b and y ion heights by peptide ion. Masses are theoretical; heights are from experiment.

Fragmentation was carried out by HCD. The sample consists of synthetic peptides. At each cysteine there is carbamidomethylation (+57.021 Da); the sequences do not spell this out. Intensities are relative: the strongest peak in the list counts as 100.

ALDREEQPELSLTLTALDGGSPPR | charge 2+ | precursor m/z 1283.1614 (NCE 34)
175.119 5 y1
272.172 2 y2
369.224 15 y3
456.257 6 y4
513.278 1 y5
570.299 100 y6
585.299 4 b5
685.326 4 y7
714.342 18 b6
798.410 2 y8
842.400 9 b7
869.448 4 y9
970.495 3 y10
1068.496 8 b9
1083.579 3 y11
1133.587 22 y21^2
1181.580 3 b10
1184.627 5 y12
1191.101 2 y22^2
1247.643 1 y23^2
1297.711 2 y13
1381.696 1 b12
1384.743 5 y14
1497.827 5 y15
1696.875 2 b15
1723.922 9 y17
1851.981 3 y18
1880.996 1 b17
1996.023 13 b18

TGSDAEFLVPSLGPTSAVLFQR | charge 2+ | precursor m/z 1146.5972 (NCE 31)
175.119 3 y1
361.135 2 b4
432.173 2 b5
561.215 4 b6
563.330 2 y4
708.284 8 b7
821.368 7 b8
920.436 7 b9
1018.568 4 y9
1075.589 12 y10
1372.758 100 y13
1471.827 12 y14

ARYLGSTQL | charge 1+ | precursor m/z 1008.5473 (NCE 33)
228.146 78 b2
260.160 33 y2
361.208 44 y3
391.209 44 b3
504.293 22 b4
505.262 33 y5
648.346 33 b6
749.394 44 b7
781.409 44 y7
877.453 100 b8

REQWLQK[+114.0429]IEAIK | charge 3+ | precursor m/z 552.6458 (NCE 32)
147.113 47 y1
260.197 17 y2
300.648 14 b4^2
331.234 15 y3
414.210 44 b3
460.277 20 y4
542.288 11 b7^2
573.361 36 y5
600.289 100 b4
713.373 65 b5
815.499 39 y6
841.432 45 b6
943.557 40 y7
1056.641 8 y8

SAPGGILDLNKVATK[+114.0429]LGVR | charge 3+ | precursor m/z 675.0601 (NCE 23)
159.076 25 b2
714.420 12 y12^2
770.962 37 y13^2
856.015 12 y15^2
884.526 25 y16^2
933.052 100 y17^2

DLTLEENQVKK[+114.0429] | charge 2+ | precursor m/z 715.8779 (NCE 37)
229.118 61 b2
261.156 37 y1
330.166 46 b3
389.251 100 y2
443.250 3 b4
488.319 28 y3
616.378 7 y4
730.421 13 y5
859.463 15 y6
943.437 1 b8
988.506 20 y7
1101.590 8 y8
1202.638 4 y9

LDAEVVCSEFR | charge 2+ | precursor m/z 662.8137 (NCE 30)
175.119 3 y1
229.118 37 b2
300.155 33 b3
322.187 11 y2
429.198 22 b4
448.718 2 y7^2
451.230 3 y3
528.266 12 b5
538.262 14 y4
548.758 2 y9^2
627.335 2 b6
698.293 57 y5
797.361 100 y6
896.429 58 y7
1025.472 24 y8
1096.509 28 y9
1211.536 15 y10

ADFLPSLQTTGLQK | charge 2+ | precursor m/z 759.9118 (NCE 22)
275.171 1 y2
334.140 51 b3
445.277 2 y4
447.224 21 b4
536.803 46 y10^2
544.277 1 b5
546.325 2 y5
593.346 9 y11^2
647.372 3 y6
666.880 3 y12^2
744.393 2 b7
775.431 6 y7
872.451 1 b8
888.515 2 y8
975.547 4 y9
1072.600 100 y10
1185.684 2 y11

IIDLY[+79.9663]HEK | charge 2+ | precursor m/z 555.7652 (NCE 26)
147.113 2 y1
227.175 21 b2
342.202 10 b3
385.168 2 y5^2
413.214 4 y3
442.681 12 y6^2
499.223 24 y7^2
656.244 11 y4
769.328 13 y5
884.355 100 y6
964.418 1 b7
997.439 14 y7

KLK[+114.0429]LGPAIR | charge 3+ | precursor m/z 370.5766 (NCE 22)
175.119 6 y1
228.650 96 y4^2
242.186 5 b2
242.666 6 b3^2
257.161 34 y5^2
288.203 12 y2
299.208 17 b4^2
327.719 16 b5^2
359.240 41 y3
376.245 4 b6^2
411.763 1 b7^2
434.772 4 y7^2
456.293 100 y4
484.324 27 b3
491.314 2 y8^2
513.314 64 y5
597.408 21 b4
626.398 9 y6
654.430 28 b5